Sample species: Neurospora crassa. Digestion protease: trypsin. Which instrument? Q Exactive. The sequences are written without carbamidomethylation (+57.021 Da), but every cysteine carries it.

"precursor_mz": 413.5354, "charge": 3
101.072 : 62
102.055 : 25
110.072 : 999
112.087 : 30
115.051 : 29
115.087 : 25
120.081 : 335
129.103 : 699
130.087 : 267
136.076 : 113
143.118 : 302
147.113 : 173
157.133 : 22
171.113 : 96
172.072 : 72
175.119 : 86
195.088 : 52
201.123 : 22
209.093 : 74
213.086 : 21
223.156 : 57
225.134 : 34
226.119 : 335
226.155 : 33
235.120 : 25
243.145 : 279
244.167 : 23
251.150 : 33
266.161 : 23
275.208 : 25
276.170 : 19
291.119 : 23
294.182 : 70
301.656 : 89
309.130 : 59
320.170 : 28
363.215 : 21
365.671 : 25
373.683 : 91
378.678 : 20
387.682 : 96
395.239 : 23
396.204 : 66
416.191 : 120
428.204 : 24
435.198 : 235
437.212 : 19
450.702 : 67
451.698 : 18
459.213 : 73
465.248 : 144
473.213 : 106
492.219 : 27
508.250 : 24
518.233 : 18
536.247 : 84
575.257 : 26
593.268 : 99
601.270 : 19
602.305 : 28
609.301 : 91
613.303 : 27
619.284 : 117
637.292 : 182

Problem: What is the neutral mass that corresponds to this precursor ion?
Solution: It comes to 1237.584 Da, via (m/z − 1.00728) × 3.

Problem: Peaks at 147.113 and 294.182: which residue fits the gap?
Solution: The peaks are 147.069 apart, matching phenylalanine (F) with residue mass 147.068.

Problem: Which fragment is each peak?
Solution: y1 = 147.113, y2 = 294.182, y4 = 465.248, y5 = 602.305, y5++ = 301.656, b2 = 320.170, b3 = 435.198, b4 = 536.247, b5 = 637.292, b6++ = 387.682, b7++ = 416.191, b8++ = 473.213, y1-H2O = 129.103, y1-NH3 = 130.087, y2-H2O = 276.170, b4-H2O = 518.233, b5-H2O = 619.284, b6-H2O++ = 378.678, a4 = 508.250, a5 = 609.301, GN internal = 172.072, HG internal = 195.088, HGN internal = 309.130, H immonium = 110.072, R-NH3 immonium = 112.087, F immonium = 120.081, Y immonium = 136.076

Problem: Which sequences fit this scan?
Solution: RYDTTHGNFK, 99%

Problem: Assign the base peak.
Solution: m/z 110.072, ion H immonium, the immonium ion of histidine.